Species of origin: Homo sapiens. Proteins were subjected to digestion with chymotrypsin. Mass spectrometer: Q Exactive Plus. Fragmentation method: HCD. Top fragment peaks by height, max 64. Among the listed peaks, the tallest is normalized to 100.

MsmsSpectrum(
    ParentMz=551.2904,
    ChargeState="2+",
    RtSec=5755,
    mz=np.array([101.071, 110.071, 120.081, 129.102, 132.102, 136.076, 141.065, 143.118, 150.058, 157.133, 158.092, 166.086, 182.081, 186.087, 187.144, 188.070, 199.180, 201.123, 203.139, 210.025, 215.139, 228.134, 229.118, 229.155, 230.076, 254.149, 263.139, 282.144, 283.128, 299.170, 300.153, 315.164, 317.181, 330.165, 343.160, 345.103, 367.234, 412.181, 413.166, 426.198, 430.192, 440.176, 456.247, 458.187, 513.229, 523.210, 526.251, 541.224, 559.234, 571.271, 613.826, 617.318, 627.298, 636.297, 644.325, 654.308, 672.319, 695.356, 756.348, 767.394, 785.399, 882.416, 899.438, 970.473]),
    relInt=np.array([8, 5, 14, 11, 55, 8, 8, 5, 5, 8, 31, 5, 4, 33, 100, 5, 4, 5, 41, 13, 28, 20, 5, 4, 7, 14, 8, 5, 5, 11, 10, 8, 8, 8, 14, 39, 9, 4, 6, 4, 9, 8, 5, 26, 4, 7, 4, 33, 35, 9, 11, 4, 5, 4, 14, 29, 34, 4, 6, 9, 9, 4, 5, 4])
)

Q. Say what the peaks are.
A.
m/z 132.10: y1 +L
m/z 203.14: y2 +A
m/z 317.18: y3 +N
m/z 215.14: b2 +TL
m/z 330.17: b3 +D
m/z 559.23: b6 +GGD
m/z 672.32: b7 +I
m/z 785.40: b8 +I
m/z 899.44: b9 +N
m/z 970.47: b10 +A
m/z 299.17: y3-18
m/z 300.15: y3-17
m/z 426.20: b5-18
m/z 541.22: b6-18
m/z 654.31: b7-18
m/z 767.39: b8-18
m/z 882.42: b9-17
m/z 187.14: a2
m/z 644.33: a7
m/z 158.09: internal-NA-28
m/z 186.09: internal-NA
m/z 201.12: internal-LD-28
m/z 228.13: internal-IN
m/z 229.12: internal-LD
m/z 230.08: internal-DGG
m/z 343.16: internal-LDGG
m/z 345.10: internal-DGGD
m/z 456.25: internal-DIIN

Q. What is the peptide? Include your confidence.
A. TLDGGDIINAL
Match confidence: 99%

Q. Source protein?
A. Small ribosomal subunit protein RACK1 (RACK1, P63244), residues 229 to 239.

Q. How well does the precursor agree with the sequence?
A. The calculated value is m/z 551.2930, and the resulting error is -4.6 ppm.